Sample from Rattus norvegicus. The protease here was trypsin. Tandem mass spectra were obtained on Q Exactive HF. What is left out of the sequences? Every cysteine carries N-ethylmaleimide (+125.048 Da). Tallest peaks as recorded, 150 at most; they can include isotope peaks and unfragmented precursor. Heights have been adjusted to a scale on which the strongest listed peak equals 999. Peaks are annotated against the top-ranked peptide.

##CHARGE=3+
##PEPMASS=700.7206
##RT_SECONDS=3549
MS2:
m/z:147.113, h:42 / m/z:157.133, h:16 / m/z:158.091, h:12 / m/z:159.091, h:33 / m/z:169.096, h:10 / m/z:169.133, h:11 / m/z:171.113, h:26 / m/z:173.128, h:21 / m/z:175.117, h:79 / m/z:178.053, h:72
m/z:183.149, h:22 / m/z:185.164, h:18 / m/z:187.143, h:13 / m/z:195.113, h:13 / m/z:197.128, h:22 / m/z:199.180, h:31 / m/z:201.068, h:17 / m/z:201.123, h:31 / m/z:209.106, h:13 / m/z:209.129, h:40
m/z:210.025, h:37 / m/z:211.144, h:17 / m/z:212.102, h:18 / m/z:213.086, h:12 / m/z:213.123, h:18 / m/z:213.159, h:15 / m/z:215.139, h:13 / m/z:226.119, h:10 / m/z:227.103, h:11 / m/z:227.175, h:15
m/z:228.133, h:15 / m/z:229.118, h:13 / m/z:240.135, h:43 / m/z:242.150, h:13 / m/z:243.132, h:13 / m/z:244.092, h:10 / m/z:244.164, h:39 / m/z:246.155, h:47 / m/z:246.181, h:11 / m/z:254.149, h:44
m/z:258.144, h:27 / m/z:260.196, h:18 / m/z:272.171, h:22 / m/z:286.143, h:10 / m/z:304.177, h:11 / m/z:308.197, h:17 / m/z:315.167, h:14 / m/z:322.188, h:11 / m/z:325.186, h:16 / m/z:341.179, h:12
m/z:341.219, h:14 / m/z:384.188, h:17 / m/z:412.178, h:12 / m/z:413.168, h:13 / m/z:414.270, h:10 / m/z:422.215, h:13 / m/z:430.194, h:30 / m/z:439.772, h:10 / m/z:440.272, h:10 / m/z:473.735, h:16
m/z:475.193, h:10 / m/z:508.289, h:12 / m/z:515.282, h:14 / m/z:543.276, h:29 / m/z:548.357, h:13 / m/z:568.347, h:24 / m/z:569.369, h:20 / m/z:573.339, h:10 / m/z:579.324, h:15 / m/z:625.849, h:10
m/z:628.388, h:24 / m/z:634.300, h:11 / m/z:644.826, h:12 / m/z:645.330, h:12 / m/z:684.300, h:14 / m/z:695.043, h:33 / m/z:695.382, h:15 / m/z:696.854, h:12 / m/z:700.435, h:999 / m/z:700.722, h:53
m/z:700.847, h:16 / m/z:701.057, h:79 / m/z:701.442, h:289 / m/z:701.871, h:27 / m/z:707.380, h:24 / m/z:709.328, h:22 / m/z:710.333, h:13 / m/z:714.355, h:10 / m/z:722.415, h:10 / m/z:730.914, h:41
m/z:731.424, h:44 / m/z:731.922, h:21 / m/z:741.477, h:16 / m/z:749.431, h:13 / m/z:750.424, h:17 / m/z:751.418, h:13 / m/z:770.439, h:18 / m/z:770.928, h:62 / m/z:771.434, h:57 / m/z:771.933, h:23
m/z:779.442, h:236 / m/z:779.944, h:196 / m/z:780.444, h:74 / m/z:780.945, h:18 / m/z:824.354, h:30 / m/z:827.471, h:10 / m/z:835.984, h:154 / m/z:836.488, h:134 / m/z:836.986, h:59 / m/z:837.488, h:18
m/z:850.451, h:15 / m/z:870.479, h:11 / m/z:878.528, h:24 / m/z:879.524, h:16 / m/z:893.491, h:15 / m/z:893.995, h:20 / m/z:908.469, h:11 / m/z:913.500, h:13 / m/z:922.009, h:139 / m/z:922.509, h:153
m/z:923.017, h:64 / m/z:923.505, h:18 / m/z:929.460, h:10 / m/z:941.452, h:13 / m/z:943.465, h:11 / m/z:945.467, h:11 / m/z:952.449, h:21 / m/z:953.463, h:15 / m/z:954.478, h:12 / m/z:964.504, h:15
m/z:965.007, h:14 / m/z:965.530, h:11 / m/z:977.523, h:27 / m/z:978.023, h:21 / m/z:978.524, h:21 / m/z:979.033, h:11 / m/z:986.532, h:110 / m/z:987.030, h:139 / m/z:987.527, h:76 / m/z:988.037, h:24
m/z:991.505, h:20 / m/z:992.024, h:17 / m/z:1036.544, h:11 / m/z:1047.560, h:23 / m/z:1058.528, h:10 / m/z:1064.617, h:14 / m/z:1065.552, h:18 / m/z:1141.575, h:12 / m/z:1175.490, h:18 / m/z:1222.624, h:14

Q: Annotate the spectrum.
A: 175.117 y1, 272.171 y2, 628.388 y5, 741.477 y6, 878.528 y7, 439.772 y7(2+), 1064.617 y8, 625.849 y9(2+), 730.914 y11(2+), 779.442 y12(2+), 835.984 y13(2+), 893.491 y14(2+), 922.009 y15(2+), 986.532 y16(2+), 258.144 b2, 315.167 b3, 430.194 b4, 543.276 b5, 850.451 b8, 1036.544 b9, 1222.624 b10, 158.091 y1-NH3, 722.415 y11-NH3(2+), 770.439 y12-H2O(2+), 770.928 y12-NH3(2+), 827.471 y13-NH3(2+), 913.500 y15-NH3(2+), 977.523 y16-H2O(2+), 240.135 b2-H2O, 412.178 b4-H2O, 413.168 b4-NH3, 515.282 a5, 695.043 precursor-NH3(3+), 700.722 precursor(3+), 173.128 internal-VT-CO, 183.149 internal-LP-CO, 185.164 internal-IV-CO, 195.113 internal-PP, 201.123 internal-VT, 211.144 internal-LP, 213.159 internal-IV, 229.118 internal-DL, 308.197 internal-LPP, 159.091 imm W, 440.272 y7(2+)+i, 695.382 precursor-NH3(3+)+i, 701.057 precursor(3+)+i, 771.434 y12-NH3(2+)+i, 771.933 y12-NH3(2+)+2i, 779.944 y12(2+)+i, 780.444 y12(2+)+2i, 780.945 y12(2+)+3i, 836.488 y13(2+)+i, 836.986 y13(2+)+2i, 837.488 y13(2+)+3i, 879.524 y7+i, 893.995 y14(2+)+i, 922.509 y15(2+)+i, 923.017 y15(2+)+2i, 978.023 y16-H2O(2+)+i, 978.524 y16-H2O(2+)+2i, 979.033 y16-H2O(2+)+3i, 987.030 y16(2+)+i, 987.527 y16(2+)+2i, 988.037 y16(2+)+3i

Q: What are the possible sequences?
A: KEGDLPPLWWHIVTRPR (confidence 99%)

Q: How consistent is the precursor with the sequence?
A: The calculated m/z equals 700.7216; accordingly, the error equals -1.4 ppm.

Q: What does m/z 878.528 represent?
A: m/z 878.528 is identified as y7, representing the last 7 residues (HIVTRPR), charge 1+.